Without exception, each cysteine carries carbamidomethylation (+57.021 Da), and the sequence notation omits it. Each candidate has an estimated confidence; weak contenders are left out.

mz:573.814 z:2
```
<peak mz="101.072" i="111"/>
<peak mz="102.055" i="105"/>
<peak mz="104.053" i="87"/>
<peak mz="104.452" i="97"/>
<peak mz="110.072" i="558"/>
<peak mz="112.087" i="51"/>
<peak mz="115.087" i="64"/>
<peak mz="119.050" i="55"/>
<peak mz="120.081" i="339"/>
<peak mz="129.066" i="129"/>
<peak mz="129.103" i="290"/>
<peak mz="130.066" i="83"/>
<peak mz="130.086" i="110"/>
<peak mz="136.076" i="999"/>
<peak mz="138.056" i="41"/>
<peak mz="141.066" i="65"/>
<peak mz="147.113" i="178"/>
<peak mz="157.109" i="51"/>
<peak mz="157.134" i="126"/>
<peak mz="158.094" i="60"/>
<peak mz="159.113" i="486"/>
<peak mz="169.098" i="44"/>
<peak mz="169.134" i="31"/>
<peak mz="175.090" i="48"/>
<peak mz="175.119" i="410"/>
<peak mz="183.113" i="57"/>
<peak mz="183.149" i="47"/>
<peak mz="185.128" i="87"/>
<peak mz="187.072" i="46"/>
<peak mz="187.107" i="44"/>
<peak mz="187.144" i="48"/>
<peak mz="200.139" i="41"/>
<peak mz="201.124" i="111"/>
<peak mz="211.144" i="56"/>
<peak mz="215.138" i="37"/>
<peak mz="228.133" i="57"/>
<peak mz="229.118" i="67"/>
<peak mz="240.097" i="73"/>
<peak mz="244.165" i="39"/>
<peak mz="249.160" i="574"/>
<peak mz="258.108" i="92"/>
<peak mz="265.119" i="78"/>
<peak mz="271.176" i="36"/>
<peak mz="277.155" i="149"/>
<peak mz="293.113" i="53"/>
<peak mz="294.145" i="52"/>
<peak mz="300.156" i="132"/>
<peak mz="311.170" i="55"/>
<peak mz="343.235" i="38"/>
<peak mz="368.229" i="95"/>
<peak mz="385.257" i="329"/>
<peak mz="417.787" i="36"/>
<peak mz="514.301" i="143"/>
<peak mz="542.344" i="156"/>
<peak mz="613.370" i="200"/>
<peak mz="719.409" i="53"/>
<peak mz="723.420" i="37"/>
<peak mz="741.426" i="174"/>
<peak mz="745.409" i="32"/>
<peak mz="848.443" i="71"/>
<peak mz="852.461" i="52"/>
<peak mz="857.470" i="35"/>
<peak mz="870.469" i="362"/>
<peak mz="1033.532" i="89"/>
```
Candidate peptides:
#1 LYEQVEPLR (almost certain, 99%)
PTMs: none | Calculated monoisotopic mass: 1145.6081 Da | Matched intensity: 55% | Protein match: FCD domain protein (L490_4309, A0ABR4RID4) | Organism: Bordetella bronchiseptica | Residues the ladder does not order: P7-L8
Matched peaks: 136.08 Y immonium, 249.16 a2, 175.12 y1, 870.47 y7, 385.26 y3, 613.37 y5, 741.43 y6, 277.16 b2, 514.30 y4, 101.07 Q immonium, 201.12 int. VE-CO, 102.06 E immonium, 368.23 y3-NH3, 258.11 int. EQ, 1033.53 y8, 265.12 int. YE-CO, 240.10 int. EQ-H2O, 229.12 int. VE, 158.09 y1-NH3, 228.13 int. QV, 211.14 int. PL, 293.11 int. YE, 852.46 y7-H2O, 157.11 y1-H2O, 112.09 R-NH3 immonium, 183.15 int. PL-CO, 200.14 int. QV-CO, 723.42 y6-H2O, 271.18 y2-NH3

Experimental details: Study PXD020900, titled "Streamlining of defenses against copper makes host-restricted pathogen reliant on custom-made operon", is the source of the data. Sample organism: Bordetella bronchiseptica. Experimental condition: material: cells; medium: Stainer-Scholte medium. Proteolysis was carried out with trypsin. For these measurements the instrument was Q Exactive.